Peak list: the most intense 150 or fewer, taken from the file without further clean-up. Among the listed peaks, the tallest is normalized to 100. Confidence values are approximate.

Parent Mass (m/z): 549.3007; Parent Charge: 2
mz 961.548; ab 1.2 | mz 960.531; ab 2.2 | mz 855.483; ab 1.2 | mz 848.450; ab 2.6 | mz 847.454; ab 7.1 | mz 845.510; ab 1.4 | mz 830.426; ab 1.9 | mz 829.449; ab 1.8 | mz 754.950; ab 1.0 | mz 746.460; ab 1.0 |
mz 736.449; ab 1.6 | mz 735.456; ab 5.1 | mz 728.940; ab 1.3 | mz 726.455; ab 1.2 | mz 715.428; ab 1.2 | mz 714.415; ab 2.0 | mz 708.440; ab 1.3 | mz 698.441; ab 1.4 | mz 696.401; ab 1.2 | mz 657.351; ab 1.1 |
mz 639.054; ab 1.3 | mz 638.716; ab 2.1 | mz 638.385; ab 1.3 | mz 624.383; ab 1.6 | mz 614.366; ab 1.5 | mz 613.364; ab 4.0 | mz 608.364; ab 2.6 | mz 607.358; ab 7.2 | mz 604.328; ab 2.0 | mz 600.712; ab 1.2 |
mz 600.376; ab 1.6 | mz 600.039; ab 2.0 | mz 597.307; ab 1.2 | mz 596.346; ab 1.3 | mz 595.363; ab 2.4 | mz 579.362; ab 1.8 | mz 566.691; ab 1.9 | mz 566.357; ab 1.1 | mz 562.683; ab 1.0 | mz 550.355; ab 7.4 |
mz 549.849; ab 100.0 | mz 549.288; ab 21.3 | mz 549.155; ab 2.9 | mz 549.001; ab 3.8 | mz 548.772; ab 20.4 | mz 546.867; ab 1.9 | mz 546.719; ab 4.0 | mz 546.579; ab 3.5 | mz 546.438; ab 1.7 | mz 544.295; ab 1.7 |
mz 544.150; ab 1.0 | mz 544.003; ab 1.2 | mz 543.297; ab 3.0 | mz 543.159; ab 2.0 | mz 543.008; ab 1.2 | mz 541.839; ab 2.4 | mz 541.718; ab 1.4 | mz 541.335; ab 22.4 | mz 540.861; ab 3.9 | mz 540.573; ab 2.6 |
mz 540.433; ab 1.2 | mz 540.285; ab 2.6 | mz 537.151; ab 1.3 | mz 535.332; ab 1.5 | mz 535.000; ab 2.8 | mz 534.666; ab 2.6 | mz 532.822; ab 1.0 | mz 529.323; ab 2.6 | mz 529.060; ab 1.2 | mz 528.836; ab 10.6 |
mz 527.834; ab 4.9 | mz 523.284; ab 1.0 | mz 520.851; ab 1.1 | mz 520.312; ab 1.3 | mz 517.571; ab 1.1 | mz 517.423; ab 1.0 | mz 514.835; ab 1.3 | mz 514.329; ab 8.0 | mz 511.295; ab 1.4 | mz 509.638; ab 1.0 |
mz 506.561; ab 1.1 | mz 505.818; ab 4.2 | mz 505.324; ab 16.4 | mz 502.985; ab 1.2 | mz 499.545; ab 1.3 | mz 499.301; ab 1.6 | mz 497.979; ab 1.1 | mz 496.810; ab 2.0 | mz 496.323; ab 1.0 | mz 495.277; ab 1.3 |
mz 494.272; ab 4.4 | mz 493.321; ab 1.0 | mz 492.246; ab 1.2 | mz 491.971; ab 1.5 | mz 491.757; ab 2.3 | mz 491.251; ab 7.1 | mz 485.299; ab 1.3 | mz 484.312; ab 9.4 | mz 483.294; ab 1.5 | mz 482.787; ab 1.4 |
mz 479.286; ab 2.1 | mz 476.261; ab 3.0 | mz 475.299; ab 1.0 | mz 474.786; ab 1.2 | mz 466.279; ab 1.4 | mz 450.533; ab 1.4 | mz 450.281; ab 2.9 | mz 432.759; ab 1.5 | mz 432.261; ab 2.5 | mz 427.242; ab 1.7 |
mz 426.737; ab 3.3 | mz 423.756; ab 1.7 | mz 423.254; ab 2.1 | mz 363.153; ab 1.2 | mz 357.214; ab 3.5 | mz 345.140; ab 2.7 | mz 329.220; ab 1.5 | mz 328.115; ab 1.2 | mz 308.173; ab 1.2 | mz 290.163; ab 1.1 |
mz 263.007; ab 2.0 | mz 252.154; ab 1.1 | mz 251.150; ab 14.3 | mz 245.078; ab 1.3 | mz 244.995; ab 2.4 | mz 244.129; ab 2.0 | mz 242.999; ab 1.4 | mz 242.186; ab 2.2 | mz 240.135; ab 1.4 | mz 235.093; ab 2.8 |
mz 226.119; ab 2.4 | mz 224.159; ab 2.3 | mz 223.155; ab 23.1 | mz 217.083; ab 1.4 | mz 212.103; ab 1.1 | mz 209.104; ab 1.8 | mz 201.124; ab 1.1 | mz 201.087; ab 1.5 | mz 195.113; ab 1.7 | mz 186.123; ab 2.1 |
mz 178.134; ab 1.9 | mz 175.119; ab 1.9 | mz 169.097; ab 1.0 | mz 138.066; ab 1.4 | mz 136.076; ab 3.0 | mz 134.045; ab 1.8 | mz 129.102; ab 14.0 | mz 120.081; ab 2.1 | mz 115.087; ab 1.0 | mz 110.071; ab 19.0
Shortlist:
- HIGSVIKQTD (0.99)
Elemental formula: C47H80N14O16
Theoretical neutral mass: 1096.5877 Da
Precursor error: -0.8 ppm
Backbone bonds with an ion: 8 of 9
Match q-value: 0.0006
Protein: BRCA2 and CDKN1A-interacting protein (BCCIP, Q9P287)
Location: 101-110
Taxon: Homo sapiens
Precursor neutral mass: 1096.587 Da
Stretches of unproven order: S4-V5
Annotated peaks: y1 +D at 134.045, y2 +T at 235.093, y3 +Q at 363.153, y4 +K at 491.251, y5 +I at 604.328, y8 +GSV at 847.454, y9 +I at 960.531, b2 +HI at 251.150, b3 +G at 308.173, b5 +SV at 494.272, b6 +I at 607.358, b7 +K at 735.456, b8^2 +Q at 432.261, b9^2 +T at 482.787, y2-H2O at 217.083, y3-H2O at 345.140, y8-H2O at 829.449, y8-NH3 at 830.426, b3-H2O at 290.163, b5-H2O at 476.261, b8-H2O at 845.510, b8-H2O^2 at 423.254, a2 at 223.155, a5 at 466.279, a6 at 579.362, GSV-H2O internal at 226.119, GSV internal at 244.129, IGSV internal at 357.214, immonium H at 110.071, a2 13C at 224.159, b2 13C at 252.154, b8-H2O^2 13C at 423.756, b8^2 13C at 432.759, b5 13C at 495.277, b6 13C at 608.364, y8 13C at 848.450

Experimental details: Species listed for the study: Escherichia coli and Homo sapiens. Conditions of this sample: strain: A549; material: cells. No digest: the peptides were measured without adding a protease. These are HCD spectra acquired on Orbitrap Exploris 480.